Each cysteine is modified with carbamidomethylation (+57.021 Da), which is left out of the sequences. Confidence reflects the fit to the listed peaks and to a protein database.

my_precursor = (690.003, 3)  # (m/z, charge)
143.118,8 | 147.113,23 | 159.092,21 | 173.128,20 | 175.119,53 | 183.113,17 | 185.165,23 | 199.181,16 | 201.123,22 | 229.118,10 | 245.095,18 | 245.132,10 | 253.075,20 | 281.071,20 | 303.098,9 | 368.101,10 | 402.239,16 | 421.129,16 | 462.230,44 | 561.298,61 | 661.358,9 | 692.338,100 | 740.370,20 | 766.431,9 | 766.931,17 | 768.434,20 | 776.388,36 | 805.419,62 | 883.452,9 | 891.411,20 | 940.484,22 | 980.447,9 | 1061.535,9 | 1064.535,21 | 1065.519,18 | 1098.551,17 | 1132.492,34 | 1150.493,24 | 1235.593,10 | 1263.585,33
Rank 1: VREIYDN[+0.9840]GDSLIMVATDR
Match confidence: firm
Calculated mass: 2066.9943 Da; Explained intensity: 59%; Bonds covered: 9 of 17; Precursor neutral mass: 2066.987 Da; Stretches of unproven order: V1-Y5, G8-S10, A15-D17
What each peak is:
143.118,8 = n/a | 147.113,23 = n/a | 159.092,21 = n/a | 173.128,20 = internal SL-CO | 175.119,53 = y1 | 183.113,17 = internal SL-H2O | 185.165,23 = n/a | 199.181,16 = n/a | 201.123,22 = internal SL | 229.118,10 = n/a | 245.095,18 = n/a | 245.132,10 = internal IM | 253.075,20 = n/a | 281.071,20 = n/a | 303.098,9 = n/a | 368.101,10 = n/a | 402.239,16 = n/a | 421.129,16 = n/a | 462.230,44 = y4 | 561.298,61 = y5 | 661.358,9 = b5 | 692.338,100 = y6 | 740.370,20 = n/a | 766.431,9 = n/a | 766.931,17 = n/a | 768.434,20 = n/a | 776.388,36 = b6 | 805.419,62 = y7 | 883.452,9 = n/a | 891.411,20 = b7 | 940.484,22 = n/a | 980.447,9 = n/a | 1061.535,9 = n/a | 1064.535,21 = n/a | 1065.519,18 = n/a | 1098.551,17 = n/a | 1132.492,34 = b10-H2O | 1150.493,24 = b10 | 1235.593,10 = a11 | 1263.585,33 = b11

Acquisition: Sample conditions: organism: human gut metagenome; material: feces; clinical group: healthy; extract: protein fraction from sequential DNA/RNA/protein extraction, in-gel tryptic digest. Enzymatic digestion was performed using trypsin. Spectrometer: Q Exactive HF.